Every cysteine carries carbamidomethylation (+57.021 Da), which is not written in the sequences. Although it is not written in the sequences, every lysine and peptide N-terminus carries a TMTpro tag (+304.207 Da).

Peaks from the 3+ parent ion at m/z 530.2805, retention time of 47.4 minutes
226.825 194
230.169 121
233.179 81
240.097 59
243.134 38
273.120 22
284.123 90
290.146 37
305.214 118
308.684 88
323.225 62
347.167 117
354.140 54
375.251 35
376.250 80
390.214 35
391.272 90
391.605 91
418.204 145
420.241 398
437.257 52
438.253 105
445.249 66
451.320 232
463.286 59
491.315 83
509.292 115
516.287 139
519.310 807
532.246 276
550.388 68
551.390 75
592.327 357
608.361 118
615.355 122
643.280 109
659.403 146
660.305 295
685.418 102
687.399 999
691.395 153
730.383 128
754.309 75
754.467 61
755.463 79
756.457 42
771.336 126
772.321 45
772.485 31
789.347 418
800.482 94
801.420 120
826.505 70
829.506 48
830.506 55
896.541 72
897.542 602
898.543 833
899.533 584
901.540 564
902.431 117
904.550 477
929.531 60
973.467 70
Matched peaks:
ion	m/z
b4	687.399
b2	519.310
y7	789.347
b1	420.241
y6	660.305
y5	532.246
a4	659.403
y4	418.204
y7-H2O	771.336
cleaved tag	305.214
y3	347.167
y8	902.431
y6-NH3	643.280
b5	800.482
a2	491.315
y9	973.467
b6	929.531
y7-NH3	772.321
y2	290.146
a5	772.485
y2-NH3	273.120
Best match: DVPAIEQNAGDR (secure)
PTMs: only the fixed ones | Molecular formula: C60[13C]7H110N18[15N]2O24 | Calculated monoisotopic mass: 1587.8177 Da | Error: +1.2 ppm | Intensity explained: 40% | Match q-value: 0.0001 | Taxon: Bdellovibrio bacteriovorus | Precursor neutral mass: 1587.820 Da
Looks chimeric with: TGEVPADVAAQAR [z=3] - y4 445.249, b2 463.286, y5 516.287, b3 592.327, y6 615.355, b4 691.395, y7 730.383, y8 801.420

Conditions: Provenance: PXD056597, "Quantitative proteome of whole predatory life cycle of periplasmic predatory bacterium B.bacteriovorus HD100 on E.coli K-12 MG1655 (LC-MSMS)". Sampled organism(s): Bdellovibrio bacteriovorus HD100. The protein sample was treated with trypsin for digestion. Source instrument: Orbitrap Fusion Lumos.